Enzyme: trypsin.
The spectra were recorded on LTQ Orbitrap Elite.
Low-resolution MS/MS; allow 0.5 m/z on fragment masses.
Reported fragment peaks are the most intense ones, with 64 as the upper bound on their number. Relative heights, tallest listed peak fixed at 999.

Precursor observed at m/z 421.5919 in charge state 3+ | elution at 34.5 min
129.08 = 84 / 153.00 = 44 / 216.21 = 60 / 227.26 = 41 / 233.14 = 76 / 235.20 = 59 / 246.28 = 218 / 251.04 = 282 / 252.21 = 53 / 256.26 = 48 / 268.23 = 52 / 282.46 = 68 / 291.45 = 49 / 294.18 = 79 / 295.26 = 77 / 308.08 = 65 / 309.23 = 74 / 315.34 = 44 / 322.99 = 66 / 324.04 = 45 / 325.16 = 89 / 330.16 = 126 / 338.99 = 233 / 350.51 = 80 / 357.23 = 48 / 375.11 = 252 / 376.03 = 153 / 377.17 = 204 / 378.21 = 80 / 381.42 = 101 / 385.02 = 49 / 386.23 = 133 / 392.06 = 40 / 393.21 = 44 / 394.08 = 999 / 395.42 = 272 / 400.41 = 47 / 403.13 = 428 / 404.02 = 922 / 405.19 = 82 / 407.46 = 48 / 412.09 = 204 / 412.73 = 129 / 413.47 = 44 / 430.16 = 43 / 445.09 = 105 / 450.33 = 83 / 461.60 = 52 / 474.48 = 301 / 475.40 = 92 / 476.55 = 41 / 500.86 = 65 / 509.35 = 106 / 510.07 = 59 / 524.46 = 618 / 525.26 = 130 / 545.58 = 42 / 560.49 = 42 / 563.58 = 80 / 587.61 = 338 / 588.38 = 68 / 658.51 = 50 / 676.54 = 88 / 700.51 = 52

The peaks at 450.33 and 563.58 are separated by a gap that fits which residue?
Spacing 113.25 -> leucine or isoleucine (L/I), residue mass 113.08.

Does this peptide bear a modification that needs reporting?
No, nothing to report.

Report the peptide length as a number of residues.
It contains 11 residues.

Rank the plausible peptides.
SKPHLLIVEAR - very strong

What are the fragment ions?
- b2, 216.21
- y2, 246.28
- b5^2, 282.46
- b6^2, 338.99
- y3, 375.11
- b7^2, 395.42
- y7^2, 407.46
- b8^2, 445.09
- b4, 450.33
- y4, 474.48
- y4 M+1, 475.40
- b9^2, 509.35
- y9^2, 524.46
- b5, 563.58
- y5, 587.61
- b6, 676.54
- y6, 700.51

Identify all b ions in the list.
b2, b4, b5, b6, b7, b8 and b9.